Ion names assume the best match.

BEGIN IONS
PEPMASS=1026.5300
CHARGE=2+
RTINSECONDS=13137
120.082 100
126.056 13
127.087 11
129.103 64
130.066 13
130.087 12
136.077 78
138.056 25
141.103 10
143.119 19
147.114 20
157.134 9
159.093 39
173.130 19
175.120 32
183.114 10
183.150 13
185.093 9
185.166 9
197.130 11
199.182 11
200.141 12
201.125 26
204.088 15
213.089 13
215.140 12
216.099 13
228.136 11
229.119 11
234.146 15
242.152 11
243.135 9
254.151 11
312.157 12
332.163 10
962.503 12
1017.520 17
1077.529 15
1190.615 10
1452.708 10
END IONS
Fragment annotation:
ion	m/z
y(1) +K	147.11
y(2) +S	234.15
y(8)	962.50
y(9) +D	1077.53
y(10) +I	1190.62
y(12) +DF	1452.71
b(2) +QS	216.10
y(1)-H2O	129.10
y(1)-NH3	130.09
p-H2O(2+)	1017.52
Imm-F	120.08
Imm-W	159.09
Best match: QSASLLDFIDSNWLEVSK (fairly high)
Elemental formula: C92H142N22O31
Error: +11.8 ppm
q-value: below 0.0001

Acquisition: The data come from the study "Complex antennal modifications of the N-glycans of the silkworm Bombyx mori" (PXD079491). The biological material was derived from Bombyx mori. Protease for the digest: trypsin. The peptide ions were fragmented by HCD; the mass spectrometer was Q Exactive HF.